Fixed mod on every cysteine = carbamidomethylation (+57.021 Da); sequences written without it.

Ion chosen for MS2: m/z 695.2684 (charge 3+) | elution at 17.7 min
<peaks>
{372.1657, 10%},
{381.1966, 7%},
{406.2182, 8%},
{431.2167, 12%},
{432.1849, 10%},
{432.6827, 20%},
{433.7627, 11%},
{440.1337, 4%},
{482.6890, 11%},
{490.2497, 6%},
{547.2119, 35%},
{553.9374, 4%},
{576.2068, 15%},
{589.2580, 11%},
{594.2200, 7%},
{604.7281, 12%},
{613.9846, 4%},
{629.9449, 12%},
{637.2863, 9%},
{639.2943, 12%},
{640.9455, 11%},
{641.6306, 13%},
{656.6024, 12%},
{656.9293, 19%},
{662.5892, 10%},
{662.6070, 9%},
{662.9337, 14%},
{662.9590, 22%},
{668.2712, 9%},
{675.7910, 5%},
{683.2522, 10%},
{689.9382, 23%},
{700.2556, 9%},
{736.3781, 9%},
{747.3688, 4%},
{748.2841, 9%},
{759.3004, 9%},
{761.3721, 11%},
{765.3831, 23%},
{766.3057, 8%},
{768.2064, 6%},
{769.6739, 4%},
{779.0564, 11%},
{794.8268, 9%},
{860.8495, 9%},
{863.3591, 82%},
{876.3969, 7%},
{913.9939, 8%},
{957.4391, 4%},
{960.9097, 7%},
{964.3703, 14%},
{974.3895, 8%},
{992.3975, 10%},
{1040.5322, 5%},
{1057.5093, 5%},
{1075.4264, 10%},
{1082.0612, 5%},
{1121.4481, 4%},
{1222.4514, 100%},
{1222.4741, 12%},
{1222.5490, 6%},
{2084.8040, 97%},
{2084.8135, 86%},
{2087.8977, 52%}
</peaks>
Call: DAWQMTEEEY[Phospho]T[Phospho]PPAGAK (possible, 60%); alternatively none of these (possible, 40%)
Measured neutral mass: 2082.783 Da
Annotated peaks:
964.37,y8
482.69,y8++
547.21,y9++ +E
1222.45,y10 +E
662.61,p-H3PO4+++

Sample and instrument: The specimen is from Homo sapiens. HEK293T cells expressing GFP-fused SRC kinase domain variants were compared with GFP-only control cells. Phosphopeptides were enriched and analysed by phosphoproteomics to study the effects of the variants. The sample: strain: HEK293T; material: cell lysate; extract: TiO2 phosphopeptide enrichment; genotype: GFP only (control). The peptides come from proteins digested with trypsin.